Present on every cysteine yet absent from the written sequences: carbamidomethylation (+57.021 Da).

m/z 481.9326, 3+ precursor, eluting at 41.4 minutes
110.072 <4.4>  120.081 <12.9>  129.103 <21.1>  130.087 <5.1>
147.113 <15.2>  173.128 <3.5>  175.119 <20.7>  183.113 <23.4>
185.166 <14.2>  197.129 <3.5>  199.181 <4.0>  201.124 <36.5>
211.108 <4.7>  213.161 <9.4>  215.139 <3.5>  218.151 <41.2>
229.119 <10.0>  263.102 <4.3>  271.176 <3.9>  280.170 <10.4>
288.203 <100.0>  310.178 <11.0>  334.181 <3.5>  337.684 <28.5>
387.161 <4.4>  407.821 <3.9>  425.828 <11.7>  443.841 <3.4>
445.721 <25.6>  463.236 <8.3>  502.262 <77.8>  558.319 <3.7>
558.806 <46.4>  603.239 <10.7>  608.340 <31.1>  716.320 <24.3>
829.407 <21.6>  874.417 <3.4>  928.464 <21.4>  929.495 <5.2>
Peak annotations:
* 175.119 = y1
* 288.203 = y2
* 280.170 = y4^2
* 337.684 = y5^2
* 445.721 = y7^2
* 502.262 = y8^2
* 558.806 = y9^2
* 608.340 = y10^2
* 229.119 = b2
* 271.176 = y2-17
* 211.108 = b2-18
* 310.178 = b3-18
* 201.124 = a2
* 185.166 = internal VL-28
* 197.129 = internal LT-18
* 213.161 = internal VL
* 215.139 = internal LT
* 387.161 = internal DDR
Suggested sequence: EVVLLTDDRN[Deamidated]LR
Assignment confidence: almost certain
Modified residues: deamidation on N10
Elemental formula: C61H106N18O22
Calculated mass: 1442.7729 Da
Mass error: +2.1 ppm
Protein match: Telomerase-binding protein EST1A (SMG6, Q86US8)
Location: 1385-1396
Taxon: Homo sapiens
Residues the ladder does not order: E1-V2, T6-D7, R9-N10

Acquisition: The sample was obtained from Homo sapiens. Proteins were proteolysed with trypsin. The spectra were recorded with HCD fragmentation.